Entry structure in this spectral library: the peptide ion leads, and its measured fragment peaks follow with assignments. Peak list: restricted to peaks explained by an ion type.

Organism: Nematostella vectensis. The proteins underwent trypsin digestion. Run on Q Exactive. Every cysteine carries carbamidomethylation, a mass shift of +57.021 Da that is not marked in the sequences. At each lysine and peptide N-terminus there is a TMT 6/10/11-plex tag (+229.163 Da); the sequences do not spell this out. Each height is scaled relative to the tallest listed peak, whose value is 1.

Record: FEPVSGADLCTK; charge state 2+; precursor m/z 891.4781
* 133.042: I = 0.01 immonium C(cam)
* 169.133: I = 0.05 internal PV-CO
* 197.128: I = 0.03 internal PV
* 230.169: I = 0.94 tag ion
* 284.159: I = 0.02 internal PVS
* 331.123: I = 0.04 internal SGAD
* 349.242: I = 0.23 a1+
* 376.274: I = 0.25 y1+
* 377.237: I = 0.45 b1+
* 459.310: I = 0.01 y2-H2O+
* 477.321: I = 0.21 y2+
* 478.284: I = 0.36 a2+
* 506.279: I = 1.00 b2+
* 527.244: I = 0.04 internal PVSGAD
* 603.331: I = 0.11 b3+
* 637.351: I = 0.22 y3+
* 674.404: I = 0.11 a4+
* 702.399: I = 0.17 b4+
* 750.434: I = 0.47 y4+
* 761.437: I = 0.03 a5+
* 771.423: I = 0.02 b5-H2O+
* 789.430: I = 0.10 b5+
* 865.461: I = 0.13 y5+
* 889.496: I = 0.03 a7+
* 917.489: I = 0.06 b7+
* 936.498: I = 0.06 y6+
* 993.519: I = 0.17 y7+
* 1014.503: I = 0.01 b8-H2O+
* 1032.515: I = 0.32 b8+
* 1062.544: I = 0.02 y8-H2O+
* 1080.551: I = 0.28 y8+
* 1145.598: I = 0.07 b9+
* 1179.620: I = 0.07 y9+
* 1258.663: I = 0.04 y10-H2O+
* 1276.671: I = 0.65 y10+
* 1305.630: I = 0.06 b10+
* 1387.703: I = 0.05 y11-H2O+
* 1388.675: I = 0.01 b11-H2O+
* 1405.712: I = 0.11 y11+
* 1406.684: I = 0.04 b11+
ID confidence: high

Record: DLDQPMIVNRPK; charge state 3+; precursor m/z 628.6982
* 101.071: I = 0.13 immonium Q
* 112.087: I = 0.08 immonium R-NH3
* 201.105: I = 0.05 internal PM-CO
* 229.100: I = 0.08 internal PM
* 229.117: I = 0.04 internal LD
* 230.169: I = 0.78 tag ion
* 244.092: I = 0.04 internal DQ
* 315.217: I = 0.05 y3++
* 345.196: I = 0.40 b1+
* 363.725: I = 0.04 y4-NH3++
* 376.274: I = 0.25 y1+
* 430.284: I = 0.07 a2+
* 458.279: I = 0.13 b2+
* 473.326: I = 0.91 y2+
* 478.314: I = 0.05 y6++
* 573.306: I = 1.00 b3+
* 612.400: I = 0.09 y3-NH3+
* 673.370: I = 0.08 a4+
* 683.358: I = 0.07 b4-H2O+
* 701.364: I = 0.99 b4+
* 726.443: I = 0.21 y4-NH3+
* 743.469: I = 0.09 y4+
* 798.416: I = 0.29 b5+
* 825.510: I = 0.19 y5-NH3+
* 842.537: I = 0.22 y5+
* 901.460: I = 0.06 a6+
* 912.433: I = 0.04 b6-NH3+
* 929.456: I = 0.34 b6+
* 938.594: I = 0.08 y6-NH3+
* 955.622: I = 0.12 y6+
* 1042.540: I = 0.15 b7+
* 1086.663: I = 0.10 y7+
* 1141.603: I = 0.05 b8+
* 1166.690: I = 0.04 y8-NH3+
* 1183.714: I = 0.81 y8+
* 1294.745: I = 0.52 y9-NH3+
* 1311.771: I = 0.49 y9+
* 1383.759: I = 0.08 a10+
* 1411.747: I = 0.16 b10+
* 1426.796: I = 0.14 y10+
* 1539.882: I = 0.22 y11+
ID confidence: high